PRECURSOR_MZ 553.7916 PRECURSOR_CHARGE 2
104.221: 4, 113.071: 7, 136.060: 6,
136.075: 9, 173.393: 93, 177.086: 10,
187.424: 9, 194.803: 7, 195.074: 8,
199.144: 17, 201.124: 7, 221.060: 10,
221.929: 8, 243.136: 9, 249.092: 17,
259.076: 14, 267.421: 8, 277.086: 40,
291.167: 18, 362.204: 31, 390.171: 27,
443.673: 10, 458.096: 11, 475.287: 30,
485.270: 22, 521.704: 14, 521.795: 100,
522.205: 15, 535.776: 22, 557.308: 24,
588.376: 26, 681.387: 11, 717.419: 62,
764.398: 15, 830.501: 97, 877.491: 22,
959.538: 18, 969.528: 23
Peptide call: M[Oxidation]ELELIASGK (99%)
Formula: C47H83N11O17S; Monoisotopic mass: 1105.5689 Da; Error: -0.2 ppm; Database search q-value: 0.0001; Protein: Phosphoribosylaminoimidazole-succinocarboxamide synthase (purC2, A0A0D8FVF3); Position in protein: 1-10; Order not shown by the fragments: S8-K10
Peak labels:
243.136 EL internal
249.092 a(2)
259.076 b(2)-H2O
277.086 b(2)
291.167 y(3)
362.204 y(4)
390.171 b(3)
475.287 y(5)
521.795 parent-CH4SO++
588.376 y(6)
681.387 b(6)-CH4SO
717.419 y(7)
830.501 y(8)
959.538 y(9)

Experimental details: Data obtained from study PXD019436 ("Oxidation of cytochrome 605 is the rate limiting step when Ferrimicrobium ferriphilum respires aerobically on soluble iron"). The sample was sourced from Ferrimicrobium acidiphilum DSM 19497. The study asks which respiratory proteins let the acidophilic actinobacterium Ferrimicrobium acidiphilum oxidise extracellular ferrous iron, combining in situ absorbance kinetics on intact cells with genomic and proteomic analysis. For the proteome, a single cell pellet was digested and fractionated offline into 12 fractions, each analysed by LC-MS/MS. Digest: trypsin. Mass spectrometer Orbitrap Fusion, fragmentation HCD.